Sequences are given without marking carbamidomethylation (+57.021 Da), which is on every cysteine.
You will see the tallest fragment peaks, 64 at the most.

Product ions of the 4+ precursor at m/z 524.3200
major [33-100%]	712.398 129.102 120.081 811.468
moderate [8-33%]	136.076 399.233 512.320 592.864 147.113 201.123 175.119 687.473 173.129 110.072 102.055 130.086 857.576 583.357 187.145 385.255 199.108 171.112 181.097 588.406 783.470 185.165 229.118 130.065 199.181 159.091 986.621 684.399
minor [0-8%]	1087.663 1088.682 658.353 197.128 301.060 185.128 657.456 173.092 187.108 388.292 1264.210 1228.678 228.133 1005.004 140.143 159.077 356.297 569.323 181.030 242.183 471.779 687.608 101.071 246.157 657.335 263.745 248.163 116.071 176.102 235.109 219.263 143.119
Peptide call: RIEIAEVVPTEGLVSILKK
ID confidence: 0.99
Also possible: n/a
PTMs: none
Chemical formula: C95H168N24O28
Precursor error: +2.3 ppm
Source protein: Consortin (CNST, Q6PJW8)
Residues whose order the peaks leave open: R1-E3, G12-L13, S15-I16, L17-K18
Fragment assignments:
  712.398 b6
  129.102 y1-H2O
  811.468 b7
  399.233 b3
  512.320 b4
  592.864 y11²⁺
  147.113 y1
  687.473 y6
  102.055 immonium E
  130.086 y1-NH3
  857.576 y8
  583.357 b5
  588.406 y5
  783.470 y15-NH3²⁺
  986.621 y9
  684.399 a6
  1087.663 y10
  388.292 y3

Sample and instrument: Species of origin: Homo sapiens. Experimental condition: material: primary fibroblasts; treatment: untreated control; extract: cytoplasmic fraction; method: LC-MS/MS data-dependent, Q Exactive, label-free. The protease used was trypsin. Fragmentation type: HCD.